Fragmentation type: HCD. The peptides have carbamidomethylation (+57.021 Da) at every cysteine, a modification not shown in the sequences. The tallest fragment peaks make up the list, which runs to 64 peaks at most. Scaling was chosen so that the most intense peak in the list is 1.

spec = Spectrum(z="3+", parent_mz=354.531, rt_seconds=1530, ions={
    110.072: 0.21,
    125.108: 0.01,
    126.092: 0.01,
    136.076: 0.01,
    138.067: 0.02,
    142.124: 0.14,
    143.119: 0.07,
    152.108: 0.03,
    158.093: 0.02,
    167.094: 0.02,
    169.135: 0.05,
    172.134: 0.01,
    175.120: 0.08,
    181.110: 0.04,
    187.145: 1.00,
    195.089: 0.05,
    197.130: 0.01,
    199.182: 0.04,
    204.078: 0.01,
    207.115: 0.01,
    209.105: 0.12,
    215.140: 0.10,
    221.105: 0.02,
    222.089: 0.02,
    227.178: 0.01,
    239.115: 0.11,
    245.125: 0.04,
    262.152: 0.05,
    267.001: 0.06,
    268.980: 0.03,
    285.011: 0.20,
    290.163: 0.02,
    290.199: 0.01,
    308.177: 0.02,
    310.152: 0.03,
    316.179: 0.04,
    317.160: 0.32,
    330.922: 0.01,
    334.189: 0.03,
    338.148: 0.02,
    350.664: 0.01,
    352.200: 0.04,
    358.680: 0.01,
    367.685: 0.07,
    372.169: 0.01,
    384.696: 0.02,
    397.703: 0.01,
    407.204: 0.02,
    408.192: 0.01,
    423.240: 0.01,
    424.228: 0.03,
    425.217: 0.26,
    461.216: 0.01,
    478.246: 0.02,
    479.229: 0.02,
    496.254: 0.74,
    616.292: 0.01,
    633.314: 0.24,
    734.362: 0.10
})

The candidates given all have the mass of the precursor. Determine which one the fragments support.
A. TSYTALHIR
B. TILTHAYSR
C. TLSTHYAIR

(B)
b and y ions matched in the spectrum: 1 for A, 10 for B and 3 for C.

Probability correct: 0.99
Assigned peaks:
  175.120 y1
  262.152 y2
  425.217 y3
  496.254 y4
  633.314 y5
  317.160 y5++
  734.362 y6
  367.685 y6++
  424.228 y7++
  215.140 b2
  158.093 y1-NH3
  245.125 y2-NH3
  407.204 y3-H2O
  408.192 y3-NH3
  478.246 y4-H2O
  479.229 y4-NH3
  616.292 y5-NH3
  358.680 y6-H2O++
  197.130 b2-H2O
  187.145 a2
  181.110 internal-HA-CO
  199.182 internal-IL-CO
  209.105 internal-HA
  221.105 internal-TH-H2O
  227.178 internal-IL
  239.115 internal-TH
  310.152 internal-THA
  334.189 internal-LTH-H2O
  352.200 internal-LTH
  372.169 internal-HAY
  423.240 internal-LTHA
  110.072 Imm-H
  136.076 Imm-Y